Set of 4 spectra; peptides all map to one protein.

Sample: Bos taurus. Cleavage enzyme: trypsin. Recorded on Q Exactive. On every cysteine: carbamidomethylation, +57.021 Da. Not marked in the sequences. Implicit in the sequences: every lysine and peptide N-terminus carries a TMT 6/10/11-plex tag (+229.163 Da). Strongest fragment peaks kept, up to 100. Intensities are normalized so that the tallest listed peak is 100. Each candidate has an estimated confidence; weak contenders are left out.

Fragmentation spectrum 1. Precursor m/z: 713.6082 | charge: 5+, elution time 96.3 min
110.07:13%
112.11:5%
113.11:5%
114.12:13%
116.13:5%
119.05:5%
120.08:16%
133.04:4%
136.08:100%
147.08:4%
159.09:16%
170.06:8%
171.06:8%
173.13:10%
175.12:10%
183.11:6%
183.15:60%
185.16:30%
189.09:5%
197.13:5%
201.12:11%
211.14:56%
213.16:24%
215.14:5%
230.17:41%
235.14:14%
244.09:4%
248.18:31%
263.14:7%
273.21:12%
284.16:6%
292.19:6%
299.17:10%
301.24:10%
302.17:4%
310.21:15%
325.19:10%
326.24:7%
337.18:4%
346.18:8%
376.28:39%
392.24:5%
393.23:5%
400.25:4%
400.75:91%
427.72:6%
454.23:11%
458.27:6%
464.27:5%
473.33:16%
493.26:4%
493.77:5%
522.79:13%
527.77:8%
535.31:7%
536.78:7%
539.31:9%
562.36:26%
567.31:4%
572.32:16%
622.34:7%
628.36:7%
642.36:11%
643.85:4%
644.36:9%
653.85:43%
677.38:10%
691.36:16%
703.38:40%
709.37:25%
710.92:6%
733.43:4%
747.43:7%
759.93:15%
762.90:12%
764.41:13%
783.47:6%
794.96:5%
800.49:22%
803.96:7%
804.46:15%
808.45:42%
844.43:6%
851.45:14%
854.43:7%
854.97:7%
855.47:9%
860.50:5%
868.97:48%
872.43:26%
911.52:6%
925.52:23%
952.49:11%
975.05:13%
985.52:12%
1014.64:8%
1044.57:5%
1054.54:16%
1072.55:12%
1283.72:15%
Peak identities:
m/z 175.12: y1 +R
m/z 346.18: y3 +GN
m/z 800.49: y5 +PK
m/z 400.75: y5++
m/z 458.27: y6++ +D
m/z 1044.57: y7 +E
m/z 522.79: y7++
m/z 572.32: y8++ +V
m/z 653.85: y9++ +Y
m/z 703.38: y10++ +V
m/z 759.93: y11++ +L
m/z 808.45: y12++ +P
m/z 539.31: y12+++
m/z 1283.72: b9
m/z 642.36: b9++
m/z 747.43: b11++ +PL
m/z 804.46: b12++ +N
m/z 868.97: b13++ +E
m/z 925.52: b14++ +L
m/z 975.05: b15++ +V
m/z 783.47: y5-NH3
m/z 392.24: y5-NH3++
m/z 183.15: internal PL-CO
m/z 185.16: internal VL-CO
m/z 197.13: internal VP
m/z 211.14: internal PL
m/z 213.16: internal VL
m/z 235.14: internal VY-CO
m/z 244.09: internal NE
m/z 263.14: internal VY
m/z 310.21: internal LVP
m/z 325.19: internal PLN
m/z 326.24: internal VLL
m/z 454.23: internal PLNE
m/z 567.31: internal PLNEL
m/z 110.07: imm. H
m/z 120.08: imm. F
m/z 136.08: imm. Y
m/z 230.17: cleaved tag
Top hit: IVLLDESFHPLNELVPLVYVEDPKGNR
Confidence: probable, 90%

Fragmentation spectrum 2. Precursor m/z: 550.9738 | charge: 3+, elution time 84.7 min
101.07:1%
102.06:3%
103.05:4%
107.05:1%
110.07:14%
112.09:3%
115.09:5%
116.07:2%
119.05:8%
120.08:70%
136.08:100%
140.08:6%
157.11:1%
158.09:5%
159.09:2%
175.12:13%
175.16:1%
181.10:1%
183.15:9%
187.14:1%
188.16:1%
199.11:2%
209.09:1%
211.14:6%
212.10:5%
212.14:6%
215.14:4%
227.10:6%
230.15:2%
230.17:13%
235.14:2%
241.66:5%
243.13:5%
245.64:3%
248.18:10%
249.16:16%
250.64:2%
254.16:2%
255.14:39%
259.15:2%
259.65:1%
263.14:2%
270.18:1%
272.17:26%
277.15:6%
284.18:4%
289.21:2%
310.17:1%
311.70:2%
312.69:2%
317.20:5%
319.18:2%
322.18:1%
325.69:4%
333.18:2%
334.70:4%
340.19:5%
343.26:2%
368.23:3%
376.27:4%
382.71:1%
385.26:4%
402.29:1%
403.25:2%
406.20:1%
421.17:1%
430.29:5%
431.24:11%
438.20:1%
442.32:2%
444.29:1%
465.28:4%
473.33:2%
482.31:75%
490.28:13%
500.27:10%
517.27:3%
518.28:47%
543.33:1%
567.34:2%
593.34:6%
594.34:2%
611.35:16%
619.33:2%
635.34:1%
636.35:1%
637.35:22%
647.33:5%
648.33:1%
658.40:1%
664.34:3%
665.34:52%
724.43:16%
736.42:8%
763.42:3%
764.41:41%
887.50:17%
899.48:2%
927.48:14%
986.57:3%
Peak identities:
m/z 175.12: y1 +R
m/z 272.17: y2 +P
m/z 385.26: y3 +L
m/z 482.31: y4 +P
m/z 241.66: y4++
m/z 611.35: y5 +E
m/z 724.43: y6 +L
m/z 887.50: y7 +Y
m/z 986.57: y8 +V
m/z 317.20: b1 +S
m/z 431.24: b2 +N
m/z 518.28: b3 +S
m/z 665.34: b4 +F
m/z 764.41: b5 +V
m/z 927.48: b6 +Y
m/z 157.11: y1-H2O
m/z 158.09: y1-NH3
m/z 254.16: y2-H2O
m/z 255.14: y2-NH3
m/z 368.23: y3-NH3
m/z 465.28: y4-NH3
m/z 593.34: y5-H2O
m/z 500.27: b3-H2O
m/z 647.33: b4-H2O
m/z 289.21: a1
m/z 403.25: a2
m/z 490.28: a3
m/z 637.35: a4
m/z 736.42: a5
m/z 899.48: a6
m/z 183.15: internal PL-CO
m/z 199.11: internal EP-CO
m/z 209.09: internal EP-H2O
m/z 211.14: internal PL
m/z 215.14: internal LE-CO
m/z 227.10: internal EP
m/z 235.14: internal VY-CO
m/z 243.13: internal LE
m/z 249.16: internal YL-CO
m/z 263.14: internal VY
m/z 277.15: internal YL
m/z 322.18: internal LEP-H2O
m/z 340.19: internal LEP
m/z 406.20: internal YLE
m/z 102.06: imm. E
m/z 112.09: imm. R-NH3
m/z 120.08: imm. F
m/z 136.08: imm. Y
m/z 230.17: cleaved tag
Top hit: SNSFVYLEPLPR
Confidence: secure, 99%

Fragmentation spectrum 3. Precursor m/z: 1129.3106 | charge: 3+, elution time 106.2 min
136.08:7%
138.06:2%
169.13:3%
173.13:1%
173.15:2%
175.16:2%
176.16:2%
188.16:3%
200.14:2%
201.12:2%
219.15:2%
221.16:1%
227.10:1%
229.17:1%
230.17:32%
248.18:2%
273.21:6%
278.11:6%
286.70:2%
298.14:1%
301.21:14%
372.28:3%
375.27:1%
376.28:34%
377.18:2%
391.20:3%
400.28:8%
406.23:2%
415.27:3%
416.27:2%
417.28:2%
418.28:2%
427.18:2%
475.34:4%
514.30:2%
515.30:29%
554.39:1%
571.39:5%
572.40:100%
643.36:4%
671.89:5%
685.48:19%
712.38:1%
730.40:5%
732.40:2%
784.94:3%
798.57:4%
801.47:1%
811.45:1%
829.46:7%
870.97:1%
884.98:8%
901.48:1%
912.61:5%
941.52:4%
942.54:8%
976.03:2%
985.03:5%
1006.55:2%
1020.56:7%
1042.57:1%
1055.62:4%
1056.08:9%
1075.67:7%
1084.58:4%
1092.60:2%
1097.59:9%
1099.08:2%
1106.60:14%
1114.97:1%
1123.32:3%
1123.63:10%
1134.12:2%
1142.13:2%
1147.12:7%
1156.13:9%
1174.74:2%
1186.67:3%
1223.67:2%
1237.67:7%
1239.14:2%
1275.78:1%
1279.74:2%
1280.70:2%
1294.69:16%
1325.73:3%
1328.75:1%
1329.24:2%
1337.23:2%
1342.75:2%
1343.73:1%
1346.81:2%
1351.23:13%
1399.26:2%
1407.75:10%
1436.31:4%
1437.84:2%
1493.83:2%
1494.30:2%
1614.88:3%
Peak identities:
m/z 376.28: y1 +K
m/z 475.34: y2 +V
m/z 572.40: y3 +P
m/z 286.70: y3++
m/z 685.48: y4 +L
m/z 798.57: y5 +L
m/z 912.61: y6 +N
m/z 1075.67: y7 +Y
m/z 1174.74: y8 +V
m/z 1275.78: y9 +T
m/z 1436.31: y24++
m/z 1493.83: y25++ +D
m/z 301.21: b1 +A
m/z 400.28: b2 +V
m/z 515.30: b3 +D
m/z 643.36: b4 +Q
m/z 730.40: b5 +S
m/z 829.46: b6 +V
m/z 942.54: b7 +L
m/z 1055.62: b8 +L
m/z 1186.67: b9 +M
m/z 671.89: b10++ +R
m/z 784.94: b12++ +PE
m/z 884.98: b14++ +AE
m/z 941.52: b15++ +L
m/z 985.03: b16++ +S
m/z 1020.56: b17++ +A
m/z 1056.08: b18++ +A
m/z 1106.60: b19++ +T
m/z 1156.13: b20++ +V
m/z 1237.67: b21++ +Y
m/z 1294.69: b22++ +N
m/z 1351.23: b23++ +L
m/z 1407.75: b24++ +L
m/z 554.39: y3-H2O
m/z 712.38: b5-H2O
m/z 811.45: b6-H2O
m/z 976.03: b16-H2O++
m/z 1097.59: b19-H2O++
m/z 1147.12: b20-H2O++
m/z 1399.26: b24-NH3++
m/z 273.21: a1
m/z 372.28: a2
m/z 801.47: a6
m/z 1123.32: parent-H2O+++
m/z 1123.63: parent-NH3+++
m/z 173.13: internal LS-CO
m/z 201.12: internal LS
m/z 227.10: internal PE
m/z 278.11: internal YN
m/z 298.14: internal PEA
m/z 377.18: internal VYN
m/z 391.20: internal YNL
m/z 427.18: internal PEAE
m/z 136.08: imm. Y
m/z 230.17: cleaved tag
Top hit: AVDQSVLLMRPEAELSAATVYNLLPVK
Confidence: secure, 99%

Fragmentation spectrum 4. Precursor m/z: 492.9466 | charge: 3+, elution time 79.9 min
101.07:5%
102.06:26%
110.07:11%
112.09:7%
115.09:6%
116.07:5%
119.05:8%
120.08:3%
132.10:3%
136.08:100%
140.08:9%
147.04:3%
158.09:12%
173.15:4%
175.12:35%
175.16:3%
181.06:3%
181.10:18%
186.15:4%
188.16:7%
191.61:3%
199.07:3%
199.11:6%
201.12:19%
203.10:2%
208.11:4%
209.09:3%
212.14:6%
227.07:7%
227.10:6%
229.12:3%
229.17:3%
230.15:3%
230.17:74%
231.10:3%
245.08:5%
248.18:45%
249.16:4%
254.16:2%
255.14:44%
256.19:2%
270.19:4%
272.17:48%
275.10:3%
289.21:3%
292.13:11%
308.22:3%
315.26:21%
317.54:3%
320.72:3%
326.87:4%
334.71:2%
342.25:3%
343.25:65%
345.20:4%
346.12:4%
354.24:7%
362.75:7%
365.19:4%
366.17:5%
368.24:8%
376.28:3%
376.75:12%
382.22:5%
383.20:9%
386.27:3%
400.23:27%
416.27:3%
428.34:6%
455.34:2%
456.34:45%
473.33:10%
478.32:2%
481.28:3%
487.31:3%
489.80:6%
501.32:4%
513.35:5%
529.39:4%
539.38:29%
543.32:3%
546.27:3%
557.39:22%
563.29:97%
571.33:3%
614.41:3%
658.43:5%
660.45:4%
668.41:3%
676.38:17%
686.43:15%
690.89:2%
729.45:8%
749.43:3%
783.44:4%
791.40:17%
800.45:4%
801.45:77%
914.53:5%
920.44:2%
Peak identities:
m/z 175.12: y1 +R
m/z 272.17: y2 +P
m/z 400.23: y3 +Q
m/z 563.29: y4 +Y
m/z 676.38: y5 +I
m/z 791.40: y6 +D
m/z 920.44: y7 +E
m/z 343.25: b1 +L
m/z 456.34: b2 +L
m/z 557.39: b3 +T
m/z 686.43: b4 +E
m/z 801.45: b5 +D
m/z 914.53: b6 +I
m/z 158.09: y1-NH3
m/z 254.16: y2-H2O
m/z 255.14: y2-NH3
m/z 382.22: y3-H2O
m/z 383.20: y3-NH3
m/z 546.27: y4-NH3
m/z 539.38: b3-H2O
m/z 668.41: b4-H2O
m/z 783.44: b5-H2O
m/z 315.26: a1
m/z 428.34: a2
m/z 529.39: a3
m/z 658.43: a4
m/z 201.12: internal DI-CO
m/z 203.10: internal TE-CO
m/z 227.07: internal ED-H2O
m/z 229.12: internal DI
m/z 231.10: internal TE
m/z 245.08: internal ED
m/z 292.13: internal YQ
m/z 346.12: internal TED
m/z 101.07: imm. Q
m/z 102.06: imm. E
m/z 112.09: imm. R-NH3
m/z 136.08: imm. Y
m/z 230.17: cleaved tag
Top hit: LLTEDIYQPR
Confidence: secure, 99%

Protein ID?
Alpha-2-macroglobulin (A2M, Q7SIH1).